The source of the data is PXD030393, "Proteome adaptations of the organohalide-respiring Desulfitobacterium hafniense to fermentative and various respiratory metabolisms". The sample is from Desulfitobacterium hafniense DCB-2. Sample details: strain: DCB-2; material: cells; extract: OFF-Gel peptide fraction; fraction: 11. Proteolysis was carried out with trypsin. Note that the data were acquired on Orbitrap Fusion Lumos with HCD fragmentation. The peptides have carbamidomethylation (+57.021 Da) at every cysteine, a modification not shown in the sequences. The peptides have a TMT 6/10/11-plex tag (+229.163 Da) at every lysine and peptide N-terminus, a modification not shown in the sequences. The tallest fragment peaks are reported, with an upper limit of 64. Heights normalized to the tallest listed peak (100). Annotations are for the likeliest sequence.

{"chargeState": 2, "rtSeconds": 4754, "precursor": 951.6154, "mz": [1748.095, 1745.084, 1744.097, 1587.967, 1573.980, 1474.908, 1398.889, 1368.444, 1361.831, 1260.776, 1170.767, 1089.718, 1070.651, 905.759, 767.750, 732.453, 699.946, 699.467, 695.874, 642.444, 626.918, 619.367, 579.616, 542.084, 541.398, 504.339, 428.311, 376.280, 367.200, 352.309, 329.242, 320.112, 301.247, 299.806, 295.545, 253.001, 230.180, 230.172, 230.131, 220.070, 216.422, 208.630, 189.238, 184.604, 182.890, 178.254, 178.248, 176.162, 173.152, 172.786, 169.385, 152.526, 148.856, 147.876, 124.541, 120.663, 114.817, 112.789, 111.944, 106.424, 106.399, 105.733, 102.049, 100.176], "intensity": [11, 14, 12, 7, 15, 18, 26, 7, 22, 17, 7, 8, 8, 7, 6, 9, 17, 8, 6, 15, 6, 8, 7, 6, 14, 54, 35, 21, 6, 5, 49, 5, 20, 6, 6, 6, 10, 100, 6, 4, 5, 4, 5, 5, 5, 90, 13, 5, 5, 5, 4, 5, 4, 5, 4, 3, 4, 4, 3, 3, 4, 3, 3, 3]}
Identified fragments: {"230.17": "tag ion", "301.25": "a1", "329.24": "b1", "376.28": "y1", "428.31": "b2", "504.34": "y2", "541.40": "b3", "619.37": "y3", "642.44": "b4", "699.47": "b5", "699.95": "b9++", "732.45": "y4", "1089.72": "y5", "1170.77": "b7", "1260.78": "y7", "1361.83": "y8", "1398.89": "b9", "1474.91": "y9", "1573.98": "y10"}
Call: VVLTGNKLDQK
ID confidence: confident
PTMs: only the fixed ones | Elemental formula: C77[13C]12H155N18[15N]3O23 | Calculated monoisotopic mass: 1901.1918 Da | Bonds covered: 10 of 10 | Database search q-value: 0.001 | Protein match: Large ribosomal subunit protein uL13 (rplM, B8FW04) | Species: Desulfitobacterium hafniense | Observed mass: 1901.216 Da | Order taken from the database: none